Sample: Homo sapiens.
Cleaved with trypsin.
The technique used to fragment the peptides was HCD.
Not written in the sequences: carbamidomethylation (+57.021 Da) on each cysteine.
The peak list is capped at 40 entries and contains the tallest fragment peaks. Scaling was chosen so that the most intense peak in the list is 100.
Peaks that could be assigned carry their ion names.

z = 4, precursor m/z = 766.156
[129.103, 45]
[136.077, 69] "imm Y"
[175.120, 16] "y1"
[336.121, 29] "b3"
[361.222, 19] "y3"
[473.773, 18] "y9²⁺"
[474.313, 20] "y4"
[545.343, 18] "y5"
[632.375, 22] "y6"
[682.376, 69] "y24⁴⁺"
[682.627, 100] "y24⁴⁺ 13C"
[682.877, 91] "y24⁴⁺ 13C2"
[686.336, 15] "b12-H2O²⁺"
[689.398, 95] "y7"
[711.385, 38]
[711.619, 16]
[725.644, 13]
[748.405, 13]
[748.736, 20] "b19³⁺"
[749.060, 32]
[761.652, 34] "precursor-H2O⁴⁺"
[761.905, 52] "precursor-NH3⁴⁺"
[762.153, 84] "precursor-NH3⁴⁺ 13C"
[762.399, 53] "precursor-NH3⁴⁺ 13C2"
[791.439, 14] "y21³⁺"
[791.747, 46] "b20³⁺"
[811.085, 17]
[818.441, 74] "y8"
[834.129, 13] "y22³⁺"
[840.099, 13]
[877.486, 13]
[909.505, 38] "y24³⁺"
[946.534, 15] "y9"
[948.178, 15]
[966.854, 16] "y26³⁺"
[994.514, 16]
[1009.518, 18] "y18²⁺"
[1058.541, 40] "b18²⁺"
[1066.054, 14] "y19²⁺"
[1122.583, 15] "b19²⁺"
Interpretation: YGDPEKLKLEESLREQAEKEGSALSVR
Reliability: 99%
Next best: nothing close
Formula: C131H217N37O47 | Theoretical neutral mass: 3060.5728 Da | Explained intensity: 83% | Protein: ATP-sensitive inward rectifier potassium channel 10 (KCNJ10, P78508) | Observed mass: 3060.595 Da | Order taken from the database: G2-D3, P4-E5, L7-K8, E10-E18, S25-V26